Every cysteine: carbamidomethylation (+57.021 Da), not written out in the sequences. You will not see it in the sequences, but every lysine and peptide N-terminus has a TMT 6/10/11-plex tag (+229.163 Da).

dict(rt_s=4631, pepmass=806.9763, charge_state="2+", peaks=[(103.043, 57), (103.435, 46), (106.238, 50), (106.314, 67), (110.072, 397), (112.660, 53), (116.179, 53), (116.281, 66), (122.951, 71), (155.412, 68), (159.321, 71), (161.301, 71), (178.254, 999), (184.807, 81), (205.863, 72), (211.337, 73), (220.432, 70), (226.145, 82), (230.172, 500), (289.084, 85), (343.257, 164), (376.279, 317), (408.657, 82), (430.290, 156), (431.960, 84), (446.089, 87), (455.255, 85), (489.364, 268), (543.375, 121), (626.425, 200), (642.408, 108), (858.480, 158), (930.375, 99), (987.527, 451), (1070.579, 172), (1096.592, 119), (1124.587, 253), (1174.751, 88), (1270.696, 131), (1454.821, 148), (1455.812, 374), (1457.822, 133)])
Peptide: LSLGEEEHIK (0.99)
Modifications: only the fixed ones
Elemental formula: C66[13C]8H123N15[15N]2O22
Precursor mass error: +8.8 ppm
Explained intensity: 50%
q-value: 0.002
Source protein: Radical SAM domain protein (Dhaf_4178, B8FTU4)
Organism: Desulfitobacterium hafniense
Measured neutral mass: 1611.938 Da
Peak annotations:
110.072,H immonium
230.172,cleaved tag
343.257,b1
376.279,y1
430.290,b2
489.364,y2
543.375,b3
626.425,y3
858.480,b6
987.527,b7
1070.579,y7
1096.592,a8
1124.587,b8
1270.696,y9

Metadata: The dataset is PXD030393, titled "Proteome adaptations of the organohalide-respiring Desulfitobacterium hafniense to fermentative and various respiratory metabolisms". The sample under study is from Desulfitobacterium hafniense DCB-2. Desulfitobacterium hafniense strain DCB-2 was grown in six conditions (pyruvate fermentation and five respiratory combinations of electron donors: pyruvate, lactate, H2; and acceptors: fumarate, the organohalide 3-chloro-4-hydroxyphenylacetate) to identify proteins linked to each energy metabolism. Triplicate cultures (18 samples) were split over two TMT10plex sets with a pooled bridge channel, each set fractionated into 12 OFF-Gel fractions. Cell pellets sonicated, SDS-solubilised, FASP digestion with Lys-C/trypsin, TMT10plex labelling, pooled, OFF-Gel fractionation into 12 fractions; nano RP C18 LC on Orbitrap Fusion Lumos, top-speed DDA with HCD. Recorded for this sample: strain: DCB-2; material: cells; extract: OFF-Gel peptide fraction; fraction: 03. The sample was digested using trypsin. For these measurements the instrument was Orbitrap Fusion Lumos and fragmentation was done by HCD.